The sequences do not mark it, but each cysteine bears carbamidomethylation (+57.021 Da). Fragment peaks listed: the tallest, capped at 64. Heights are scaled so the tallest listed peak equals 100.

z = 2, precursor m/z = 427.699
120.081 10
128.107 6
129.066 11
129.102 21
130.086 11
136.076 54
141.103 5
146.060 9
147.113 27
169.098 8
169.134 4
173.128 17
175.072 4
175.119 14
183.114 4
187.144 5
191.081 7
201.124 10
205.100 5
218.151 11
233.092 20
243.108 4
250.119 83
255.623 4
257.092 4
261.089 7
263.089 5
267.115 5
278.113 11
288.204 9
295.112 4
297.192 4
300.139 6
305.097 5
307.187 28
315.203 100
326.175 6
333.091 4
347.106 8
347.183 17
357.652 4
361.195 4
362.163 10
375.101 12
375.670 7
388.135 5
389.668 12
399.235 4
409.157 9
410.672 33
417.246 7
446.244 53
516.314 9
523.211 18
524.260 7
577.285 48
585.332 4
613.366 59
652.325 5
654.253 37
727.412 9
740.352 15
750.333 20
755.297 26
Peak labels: y1 at 147.113 | y2 at 218.151 | y3 at 315.203 | y4 at 446.244 | y5 at 577.285 | y6 at 740.352 | b2 at 278.113 | b3 at 409.157 | y1-H2O at 129.102 | y1-NH3 at 130.086 | y2-NH3 at 201.124 | y3-H2O at 297.192 | y6-NH3(2+) at 362.163 | b2-NH3 at 261.089 | a2 at 250.119 | PA-CO internal at 141.103 | PA internal at 169.098 | MM internal at 263.089 | YM-CO internal at 267.115 | YM internal at 295.112 | MPA internal at 300.139 | Y immonium at 136.076
First choice: NYMMPAK (confidence 0.99)
Modified residues: none | Molecular formula: C37H59N9O10S2 | Monoisotopic mass: 853.3826 Da | Explained intensity: 51% | Organism: Mus musculus

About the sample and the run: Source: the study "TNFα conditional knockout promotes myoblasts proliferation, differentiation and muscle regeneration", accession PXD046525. The origin of the sample is Mus musculus. Sample details: material: primary myoblasts; genotype: floxed control (Tnf flox); time: 2 days differentiation; extract: cytoplasmic protein fraction. Proteins were proteolysed with trypsin. MS instrument: Orbitrap Exploris 480 | fragmentation: HCD.